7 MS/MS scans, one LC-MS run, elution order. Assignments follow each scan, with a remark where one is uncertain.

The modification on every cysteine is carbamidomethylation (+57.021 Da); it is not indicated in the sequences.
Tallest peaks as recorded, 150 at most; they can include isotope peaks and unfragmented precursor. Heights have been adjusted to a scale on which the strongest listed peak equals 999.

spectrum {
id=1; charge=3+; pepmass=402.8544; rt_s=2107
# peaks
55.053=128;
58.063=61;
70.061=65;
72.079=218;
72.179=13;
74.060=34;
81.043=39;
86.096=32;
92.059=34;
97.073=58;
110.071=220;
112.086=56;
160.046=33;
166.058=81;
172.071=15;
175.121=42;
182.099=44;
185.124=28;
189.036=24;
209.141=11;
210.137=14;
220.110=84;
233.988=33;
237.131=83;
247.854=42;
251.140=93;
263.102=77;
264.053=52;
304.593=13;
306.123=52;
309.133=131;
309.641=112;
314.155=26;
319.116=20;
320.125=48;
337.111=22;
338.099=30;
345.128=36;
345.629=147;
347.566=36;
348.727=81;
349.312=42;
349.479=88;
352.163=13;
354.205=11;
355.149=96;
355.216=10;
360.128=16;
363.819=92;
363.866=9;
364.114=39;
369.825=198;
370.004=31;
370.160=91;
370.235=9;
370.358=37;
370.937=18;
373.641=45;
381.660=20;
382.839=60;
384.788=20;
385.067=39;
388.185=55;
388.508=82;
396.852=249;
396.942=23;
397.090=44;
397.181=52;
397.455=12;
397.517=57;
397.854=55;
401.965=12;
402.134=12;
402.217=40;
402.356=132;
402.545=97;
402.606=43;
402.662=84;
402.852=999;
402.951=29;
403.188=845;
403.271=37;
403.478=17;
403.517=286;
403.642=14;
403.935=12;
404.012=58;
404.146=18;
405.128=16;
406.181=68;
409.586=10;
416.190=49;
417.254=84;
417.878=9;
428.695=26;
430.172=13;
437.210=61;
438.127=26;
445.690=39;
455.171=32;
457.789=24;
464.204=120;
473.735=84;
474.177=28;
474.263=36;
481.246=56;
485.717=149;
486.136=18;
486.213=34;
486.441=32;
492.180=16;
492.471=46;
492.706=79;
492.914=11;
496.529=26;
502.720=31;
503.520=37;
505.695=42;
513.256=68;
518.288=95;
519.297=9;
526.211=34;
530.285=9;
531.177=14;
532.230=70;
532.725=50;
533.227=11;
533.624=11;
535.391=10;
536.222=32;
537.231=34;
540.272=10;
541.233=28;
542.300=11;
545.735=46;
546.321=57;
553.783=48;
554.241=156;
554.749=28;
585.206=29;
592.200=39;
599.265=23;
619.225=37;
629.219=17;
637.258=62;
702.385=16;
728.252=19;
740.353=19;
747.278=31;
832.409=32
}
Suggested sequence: VHDALDTIER + a calcium ion in place of two protons (+37.947 Da) (site open)
Est. probability: 80%
Not ruled out: none
Annotated peaks: 175.121 y1; 417.254 y3; 518.288 y4; 485.717 y8++; 554.241 y9++; 237.131 b2; 352.163 b3; 345.128 b6++; 251.140 y4-NH3++; 545.735 y9-NH3++; 209.141 a2; 396.852 precursor-H2O+++; 397.181 precursor-NH3+++; 402.852 precursor+++; 72.079 Imm-V; 74.060 Imm-T; 86.096 Imm-L/I; 110.071 Imm-H; 112.086 Imm-R-NH3; 397.517 precursor-NH3+++ 13C; 397.854 precursor-NH3+++ 13C2; 403.188 precursor+++ 13C

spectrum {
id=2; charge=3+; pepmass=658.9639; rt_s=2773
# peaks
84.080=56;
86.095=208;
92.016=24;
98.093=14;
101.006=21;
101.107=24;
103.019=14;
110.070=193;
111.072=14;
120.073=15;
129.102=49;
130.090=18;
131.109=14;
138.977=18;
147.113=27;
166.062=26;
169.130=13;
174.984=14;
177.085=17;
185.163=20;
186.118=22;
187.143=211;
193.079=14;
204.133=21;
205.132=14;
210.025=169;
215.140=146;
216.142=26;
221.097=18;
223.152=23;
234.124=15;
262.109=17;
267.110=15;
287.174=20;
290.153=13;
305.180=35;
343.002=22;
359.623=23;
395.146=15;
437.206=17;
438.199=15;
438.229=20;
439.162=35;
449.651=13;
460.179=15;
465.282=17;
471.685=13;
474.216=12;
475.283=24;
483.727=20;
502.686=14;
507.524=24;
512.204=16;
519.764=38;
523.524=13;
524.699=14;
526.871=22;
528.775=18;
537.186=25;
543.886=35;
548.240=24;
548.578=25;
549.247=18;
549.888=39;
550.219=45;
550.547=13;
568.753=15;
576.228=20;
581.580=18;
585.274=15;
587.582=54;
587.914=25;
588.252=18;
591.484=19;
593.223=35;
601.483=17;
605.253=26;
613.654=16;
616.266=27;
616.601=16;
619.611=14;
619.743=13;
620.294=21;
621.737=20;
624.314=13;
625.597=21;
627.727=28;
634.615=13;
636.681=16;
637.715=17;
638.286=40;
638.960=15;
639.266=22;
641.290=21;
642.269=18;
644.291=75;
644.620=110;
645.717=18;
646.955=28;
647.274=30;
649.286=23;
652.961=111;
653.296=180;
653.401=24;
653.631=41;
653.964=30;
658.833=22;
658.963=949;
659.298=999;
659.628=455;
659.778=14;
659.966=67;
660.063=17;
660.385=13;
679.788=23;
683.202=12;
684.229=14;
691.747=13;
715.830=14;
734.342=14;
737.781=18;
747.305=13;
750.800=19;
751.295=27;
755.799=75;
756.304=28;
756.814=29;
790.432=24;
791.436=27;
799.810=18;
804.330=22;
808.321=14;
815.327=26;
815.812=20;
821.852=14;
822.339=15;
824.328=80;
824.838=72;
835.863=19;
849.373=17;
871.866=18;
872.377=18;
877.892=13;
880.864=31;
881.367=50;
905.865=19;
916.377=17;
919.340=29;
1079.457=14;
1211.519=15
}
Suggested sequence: TLIHGEDDEHSLDGITGK plus a calcium ion in place of two protons (+37.947 Da), site not determined
Est. probability: 90%
Not ruled out: none
Annotated peaks: 147.113 y1; 204.133 y2; 305.180 y3; 475.283 y5; 790.432 y8; 528.775 y10++; 755.799 y14++; 824.328 y15++; 549.888 y15+++; 880.864 y16++; 587.582 y16+++; 215.140 b2; 465.282 b4; 804.330 b7; 919.340 b8; 460.179 b8++; 524.699 b9++; 593.223 b10++; 750.800 b13++; 835.863 b15++; 129.102 y1-H2O; 287.174 y3-H2O; 519.764 y10-H2O++; 815.327 y15-H2O++; 815.812 y15-NH3++; 871.866 y16-H2O++; 627.727 b11-H2O++; 905.865 b17-H2O++; 187.143 a2; 652.961 precursor-H2O+++; 653.296 precursor-NH3+++; 658.963 precursor+++; 267.110 int. EH; 84.080 Imm-K-NH3; 86.095 Imm-L/I; 101.107 Imm-K; 110.070 Imm-H; 111.072 Imm-H 13C; 216.142 b2 13C; 550.219 y15+++ 13C; 587.914 y16+++ 13C; 588.252 y16+++ 13C2; 653.631 precursor-NH3+++ 13C; 653.964 precursor-NH3+++ 13C2; 659.298 precursor+++ 13C; 659.628 precursor+++ 13C2; 659.966 precursor+++ 13C3; 751.295 b13++ 13C; 756.304 y14++ 13C; 824.838 y15++ 13C; 881.367 y16++ 13C

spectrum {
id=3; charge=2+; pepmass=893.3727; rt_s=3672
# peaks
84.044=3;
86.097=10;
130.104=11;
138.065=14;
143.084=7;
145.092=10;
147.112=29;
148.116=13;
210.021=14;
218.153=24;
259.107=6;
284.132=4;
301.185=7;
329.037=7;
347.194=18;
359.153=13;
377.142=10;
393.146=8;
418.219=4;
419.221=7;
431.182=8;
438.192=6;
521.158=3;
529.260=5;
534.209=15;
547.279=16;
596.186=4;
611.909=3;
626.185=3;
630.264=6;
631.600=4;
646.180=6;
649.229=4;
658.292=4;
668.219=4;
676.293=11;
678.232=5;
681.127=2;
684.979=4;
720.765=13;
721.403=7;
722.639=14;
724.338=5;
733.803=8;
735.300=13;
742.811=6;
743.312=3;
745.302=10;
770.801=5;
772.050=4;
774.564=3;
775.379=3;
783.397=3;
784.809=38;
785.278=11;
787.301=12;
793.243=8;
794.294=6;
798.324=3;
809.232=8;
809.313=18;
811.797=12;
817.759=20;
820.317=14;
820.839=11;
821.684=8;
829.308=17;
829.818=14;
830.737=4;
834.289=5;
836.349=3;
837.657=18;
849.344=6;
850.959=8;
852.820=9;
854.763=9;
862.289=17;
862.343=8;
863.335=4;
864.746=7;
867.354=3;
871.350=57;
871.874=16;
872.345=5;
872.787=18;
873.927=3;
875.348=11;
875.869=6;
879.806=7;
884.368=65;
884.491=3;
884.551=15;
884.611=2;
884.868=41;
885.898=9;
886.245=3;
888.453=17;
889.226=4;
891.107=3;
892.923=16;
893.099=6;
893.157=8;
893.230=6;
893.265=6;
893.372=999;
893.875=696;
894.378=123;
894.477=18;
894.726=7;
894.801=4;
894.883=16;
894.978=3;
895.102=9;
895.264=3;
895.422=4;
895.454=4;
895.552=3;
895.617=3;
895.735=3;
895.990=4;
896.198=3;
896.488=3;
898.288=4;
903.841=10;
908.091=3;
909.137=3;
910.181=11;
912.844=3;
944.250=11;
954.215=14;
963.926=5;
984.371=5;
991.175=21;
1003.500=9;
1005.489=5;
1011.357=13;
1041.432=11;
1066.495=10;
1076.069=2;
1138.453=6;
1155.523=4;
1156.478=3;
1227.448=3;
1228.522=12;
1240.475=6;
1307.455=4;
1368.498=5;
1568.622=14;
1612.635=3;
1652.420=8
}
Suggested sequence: TAEQEADDIVEEAEAK, carrying a calcium ion in place of two protons (+37.947 Da) at an undetermined site
Est. probability: 90%
Not ruled out: none
Annotated peaks: 147.112 y1; 218.153 y2; 347.194 y3; 547.279 y5; 775.379 y7; 888.453 y8; 1041.432 y9; 1156.478 y10; 742.811 y13++; 630.264 b6; 745.302 b7; 898.288 b8; 1011.357 b9; 1368.498 b12; 1568.622 b14; 529.260 y5-H2O; 658.292 y6-H2O; 1138.453 y10-H2O; 733.803 y13-H2O++; 798.324 y14-H2O++; 884.368 precursor-H2O++; 893.372 precursor++; 84.044 Imm-E-H2O; 86.097 Imm-L/I; 743.312 y13++ 13C; 893.875 precursor++ 13C; 894.378 precursor++ 13C2

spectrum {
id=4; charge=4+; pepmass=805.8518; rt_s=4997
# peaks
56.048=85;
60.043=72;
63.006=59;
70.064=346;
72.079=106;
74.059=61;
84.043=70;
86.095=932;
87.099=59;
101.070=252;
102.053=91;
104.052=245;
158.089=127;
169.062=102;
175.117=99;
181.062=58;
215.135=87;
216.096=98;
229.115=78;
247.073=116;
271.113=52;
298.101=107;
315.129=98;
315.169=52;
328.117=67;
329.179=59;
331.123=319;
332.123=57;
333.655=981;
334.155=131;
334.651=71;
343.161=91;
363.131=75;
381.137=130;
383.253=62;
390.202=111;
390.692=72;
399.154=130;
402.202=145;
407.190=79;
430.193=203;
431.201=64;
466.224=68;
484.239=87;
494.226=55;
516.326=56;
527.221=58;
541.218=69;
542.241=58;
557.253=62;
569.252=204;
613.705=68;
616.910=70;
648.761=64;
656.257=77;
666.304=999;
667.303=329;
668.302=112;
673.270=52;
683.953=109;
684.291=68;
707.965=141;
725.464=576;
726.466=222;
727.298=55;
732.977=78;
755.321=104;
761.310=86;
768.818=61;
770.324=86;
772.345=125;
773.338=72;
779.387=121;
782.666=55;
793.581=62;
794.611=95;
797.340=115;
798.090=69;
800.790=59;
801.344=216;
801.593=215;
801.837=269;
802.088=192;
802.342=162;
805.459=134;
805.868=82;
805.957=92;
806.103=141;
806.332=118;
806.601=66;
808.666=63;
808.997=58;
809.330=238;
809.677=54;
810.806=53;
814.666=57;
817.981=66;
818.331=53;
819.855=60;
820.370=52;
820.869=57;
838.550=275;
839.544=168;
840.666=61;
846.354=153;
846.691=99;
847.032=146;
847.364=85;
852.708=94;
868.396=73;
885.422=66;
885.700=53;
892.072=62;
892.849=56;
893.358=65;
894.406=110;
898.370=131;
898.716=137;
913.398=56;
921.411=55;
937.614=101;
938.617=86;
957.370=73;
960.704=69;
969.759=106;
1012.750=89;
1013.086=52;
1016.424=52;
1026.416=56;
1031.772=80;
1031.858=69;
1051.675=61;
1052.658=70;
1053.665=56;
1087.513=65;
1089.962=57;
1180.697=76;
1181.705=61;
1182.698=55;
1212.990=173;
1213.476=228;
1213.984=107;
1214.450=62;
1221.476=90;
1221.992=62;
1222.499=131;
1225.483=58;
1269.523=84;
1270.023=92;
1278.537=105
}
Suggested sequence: QGETIELASNETVLDQGEDAGMDLPYACR plus a calcium ion in place of two protons (+37.947 Da), site not determined
Est. probability: 40%
Not ruled out: none
Annotated peaks: 175.117 y1; 569.252 y4; 666.304 y5; 333.655 y5++; 779.387 y6; 390.202 y6++; 894.406 y7; 810.806 y14++; 1225.483 y22++; 315.129 b3; 1016.424 y18-NH3++; 169.062 b2-NH3; 298.101 b3-NH3; 399.154 b4-NH3; 101.070 a1; 158.089 a2; 801.344 precursor-H2O++++; 801.593 precursor-NH3++++; 247.073 int. MD; 331.123 int. SNE; 60.043 Imm-S; 70.064 Imm-P; 72.079 Imm-V; 74.059 Imm-T; 84.043 Imm-E-H2O; 86.095 Imm-L/I; 104.052 Imm-M; 87.099 Imm-L/I 13C; 332.123 int. SNE 13C; 334.155 y5++ 13C; 667.303 y5 13C; 668.302 y5 13C2; 801.837 precursor-NH3++++ 13C; 802.088 precursor-NH3++++ 13C2; 802.342 precursor-NH3++++ 13C3

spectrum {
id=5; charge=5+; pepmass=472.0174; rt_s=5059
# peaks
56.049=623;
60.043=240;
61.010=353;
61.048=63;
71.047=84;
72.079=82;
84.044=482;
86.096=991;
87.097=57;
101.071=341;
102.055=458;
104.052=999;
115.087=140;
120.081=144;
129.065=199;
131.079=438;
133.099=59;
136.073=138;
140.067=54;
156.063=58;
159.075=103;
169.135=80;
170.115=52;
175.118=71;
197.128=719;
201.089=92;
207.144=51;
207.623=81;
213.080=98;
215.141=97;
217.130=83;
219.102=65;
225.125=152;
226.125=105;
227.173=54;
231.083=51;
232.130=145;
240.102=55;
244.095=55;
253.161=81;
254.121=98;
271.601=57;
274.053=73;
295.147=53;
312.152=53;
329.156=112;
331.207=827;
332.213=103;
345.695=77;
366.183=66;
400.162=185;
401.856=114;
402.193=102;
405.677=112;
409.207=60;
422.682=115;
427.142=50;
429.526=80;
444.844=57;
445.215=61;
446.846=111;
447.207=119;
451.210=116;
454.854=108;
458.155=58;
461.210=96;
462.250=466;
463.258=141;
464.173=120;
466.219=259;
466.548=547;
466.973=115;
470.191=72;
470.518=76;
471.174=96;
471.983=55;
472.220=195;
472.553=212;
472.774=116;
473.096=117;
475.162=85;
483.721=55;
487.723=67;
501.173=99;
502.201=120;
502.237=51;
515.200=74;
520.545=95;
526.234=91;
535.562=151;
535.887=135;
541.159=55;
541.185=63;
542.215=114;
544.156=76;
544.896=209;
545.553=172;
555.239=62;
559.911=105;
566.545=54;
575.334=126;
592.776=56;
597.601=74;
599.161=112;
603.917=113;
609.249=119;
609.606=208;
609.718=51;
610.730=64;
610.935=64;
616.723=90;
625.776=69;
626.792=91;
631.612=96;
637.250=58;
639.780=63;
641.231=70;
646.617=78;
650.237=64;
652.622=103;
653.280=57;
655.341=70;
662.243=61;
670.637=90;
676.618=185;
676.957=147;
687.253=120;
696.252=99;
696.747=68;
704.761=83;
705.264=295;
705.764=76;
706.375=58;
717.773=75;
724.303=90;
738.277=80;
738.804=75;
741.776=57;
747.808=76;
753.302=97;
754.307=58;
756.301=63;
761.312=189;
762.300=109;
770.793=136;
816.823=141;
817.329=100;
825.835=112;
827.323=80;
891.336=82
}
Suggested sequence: ELSAEYDRDYEIQMLMGVR plus a potassium ion in place of a proton (+37.956 Da), site not determined
Est. probability: 40%
Not ruled out: none
Annotated peaks: 175.118 y1; 331.207 y3; 462.250 y4; 575.334 y5; 706.375 y6; 555.239 y13+++; 609.606 y14+++; 652.622 y15+++; 705.264 b11++; 825.835 b13++; 445.215 y4-NH3; 409.207 y7-NH3++; 225.125 b2-H2O; 312.152 b3-H2O; 696.252 b11-H2O++; 753.302 b12-NH3++; 816.823 b13-H2O++; 102.055 a1; 215.141 a2; 60.043 Imm-S; 72.079 Imm-V; 84.044 Imm-E-H2O; 86.096 Imm-L/I; 101.071 Imm-Q; 104.052 Imm-M; 136.073 Imm-Y; 332.213 y3 13C; 705.764 b11++ 13C; 817.329 b13-H2O++ 13C

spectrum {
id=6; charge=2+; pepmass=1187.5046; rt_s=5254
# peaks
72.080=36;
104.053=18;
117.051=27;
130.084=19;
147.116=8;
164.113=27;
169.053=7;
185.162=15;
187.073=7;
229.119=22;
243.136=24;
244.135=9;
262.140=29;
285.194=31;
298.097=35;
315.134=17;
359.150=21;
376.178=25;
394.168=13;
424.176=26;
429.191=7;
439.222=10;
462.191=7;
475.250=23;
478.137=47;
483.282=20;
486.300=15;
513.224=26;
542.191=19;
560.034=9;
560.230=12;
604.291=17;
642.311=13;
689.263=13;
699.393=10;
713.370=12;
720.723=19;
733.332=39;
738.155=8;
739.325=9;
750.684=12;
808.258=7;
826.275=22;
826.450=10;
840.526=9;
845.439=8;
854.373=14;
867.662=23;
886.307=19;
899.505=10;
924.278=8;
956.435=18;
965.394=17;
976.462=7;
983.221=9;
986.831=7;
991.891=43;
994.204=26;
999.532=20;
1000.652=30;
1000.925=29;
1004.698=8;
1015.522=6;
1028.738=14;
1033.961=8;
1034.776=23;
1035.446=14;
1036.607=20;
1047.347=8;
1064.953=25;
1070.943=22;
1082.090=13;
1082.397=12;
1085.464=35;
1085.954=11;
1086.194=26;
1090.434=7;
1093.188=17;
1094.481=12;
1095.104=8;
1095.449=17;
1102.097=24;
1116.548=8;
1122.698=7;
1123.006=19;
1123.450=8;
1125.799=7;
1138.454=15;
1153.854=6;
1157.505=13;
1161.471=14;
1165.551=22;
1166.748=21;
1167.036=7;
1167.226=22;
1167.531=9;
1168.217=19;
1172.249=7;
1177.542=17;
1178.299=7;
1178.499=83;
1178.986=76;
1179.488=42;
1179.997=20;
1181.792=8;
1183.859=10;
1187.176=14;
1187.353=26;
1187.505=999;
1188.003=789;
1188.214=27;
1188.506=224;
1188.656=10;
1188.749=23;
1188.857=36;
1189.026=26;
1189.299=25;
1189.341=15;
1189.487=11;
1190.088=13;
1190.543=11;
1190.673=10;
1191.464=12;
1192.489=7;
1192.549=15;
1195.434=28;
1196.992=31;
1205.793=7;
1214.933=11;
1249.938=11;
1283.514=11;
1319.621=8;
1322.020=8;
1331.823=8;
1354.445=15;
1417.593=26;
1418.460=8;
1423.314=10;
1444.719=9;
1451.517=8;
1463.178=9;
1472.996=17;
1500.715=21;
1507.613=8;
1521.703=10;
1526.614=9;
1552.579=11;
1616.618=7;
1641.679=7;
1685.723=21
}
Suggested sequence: EGEIEMDMQQILSDEEVNDK with a sodium ion in place of a proton (+21.982 Da); the site is not settled
Est. probability: 40%
Not ruled out: none
Annotated peaks: 262.140 y2; 376.178 y3; 475.250 y4; 604.291 y5; 733.332 y6; 1685.723 y14; 1094.481 y18++; 1123.006 y19++; 187.073 b2; 429.191 b4; 826.275 b7; 1526.614 b13; 1641.679 b14; 130.084 y1-NH3; 359.150 y3-NH3; 1085.464 y18-H2O++; 298.097 b3-H2O; 1195.434 b10-H2O; 1178.499 precursor-H2O++; 1187.505 precursor++; 72.080 Imm-V; 104.053 Imm-M; 1188.003 precursor++ 13C; 1188.506 precursor++ 13C2

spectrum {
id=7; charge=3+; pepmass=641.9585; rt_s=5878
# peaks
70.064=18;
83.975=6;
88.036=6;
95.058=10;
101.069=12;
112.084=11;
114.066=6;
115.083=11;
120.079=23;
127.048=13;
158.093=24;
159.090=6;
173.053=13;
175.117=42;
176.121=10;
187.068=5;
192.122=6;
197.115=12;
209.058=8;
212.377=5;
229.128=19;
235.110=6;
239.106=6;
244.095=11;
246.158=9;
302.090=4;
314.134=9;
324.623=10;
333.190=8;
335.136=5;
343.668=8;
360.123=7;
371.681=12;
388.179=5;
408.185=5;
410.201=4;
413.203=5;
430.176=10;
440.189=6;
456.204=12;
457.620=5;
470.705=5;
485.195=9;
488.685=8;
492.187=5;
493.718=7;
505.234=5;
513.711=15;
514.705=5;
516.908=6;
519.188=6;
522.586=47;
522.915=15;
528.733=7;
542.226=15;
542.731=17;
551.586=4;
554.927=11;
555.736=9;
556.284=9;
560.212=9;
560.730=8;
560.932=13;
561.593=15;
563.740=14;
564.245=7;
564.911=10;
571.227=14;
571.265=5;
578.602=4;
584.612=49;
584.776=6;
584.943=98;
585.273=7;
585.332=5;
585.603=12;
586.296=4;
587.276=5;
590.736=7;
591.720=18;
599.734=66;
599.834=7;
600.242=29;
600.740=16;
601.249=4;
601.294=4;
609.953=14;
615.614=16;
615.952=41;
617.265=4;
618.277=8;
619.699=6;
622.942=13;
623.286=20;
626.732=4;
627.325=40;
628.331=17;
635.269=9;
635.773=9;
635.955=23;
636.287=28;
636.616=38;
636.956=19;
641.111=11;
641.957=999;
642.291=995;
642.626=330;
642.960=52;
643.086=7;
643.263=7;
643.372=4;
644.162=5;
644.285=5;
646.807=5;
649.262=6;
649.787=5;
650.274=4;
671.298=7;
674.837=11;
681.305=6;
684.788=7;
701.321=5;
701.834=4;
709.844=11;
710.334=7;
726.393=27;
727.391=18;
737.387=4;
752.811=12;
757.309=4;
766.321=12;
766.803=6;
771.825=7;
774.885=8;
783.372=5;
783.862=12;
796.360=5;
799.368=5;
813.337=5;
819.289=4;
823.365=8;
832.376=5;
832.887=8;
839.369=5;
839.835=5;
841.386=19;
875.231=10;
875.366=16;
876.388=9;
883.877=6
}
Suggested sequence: GDADFALIQNDVAYFAR and a potassium ion in place of a proton (+37.956 Da), position not fixed by the fragments
Est. probability: 90%
Not ruled out: none
Annotated peaks: 175.117 y1; 246.158 y2; 197.115 y3++; 556.284 y4; 627.325 y5; 726.393 y6; 440.189 y7++; 709.844 y12++; 783.372 y13++; 560.932 y14+++; 584.612 y15+++; 173.053 b2; 244.095 b3; 158.093 y1-NH3; 229.128 y2-NH3; 701.321 y12-NH3++; 832.376 y14-NH3++; 635.955 precursor-H2O+++; 641.957 precursor+++; 101.069 Imm-Q; 120.079 Imm-F; 176.121 y1 13C; 584.943 y15+++ 13C; 585.273 y15+++ 13C2; 585.603 y15+++ 13C3; 628.331 y5 13C; 636.287 precursor-H2O+++ 13C; 636.616 precursor-H2O+++ 13C2; 636.956 precursor-H2O+++ 13C3; 642.291 precursor+++ 13C; 642.626 precursor+++ 13C2; 642.960 precursor+++ 13C3; 727.391 y6 13C

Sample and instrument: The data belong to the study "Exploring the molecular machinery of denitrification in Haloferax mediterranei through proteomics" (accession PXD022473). Material from Haloferax mediterranei ATCC 33500 was analysed. Conditions of this sample: strain: R-4 (ATCC 33500); material: membrane fraction (detergent micelles); genotype: wild type; treatment: anaerobic with 50 mM nitrate (denitrifying); time: 6 days anaerobic incubation; medium: 20% salt water with 0.5% yeast extract; extract: Triton X-100 solubilised membrane proteins; method: reversed-phase peptide LC, positive ESI QTOF, Auto MS/MS. Digestion enzyme: trypsin. Fragment ions were generated by CID.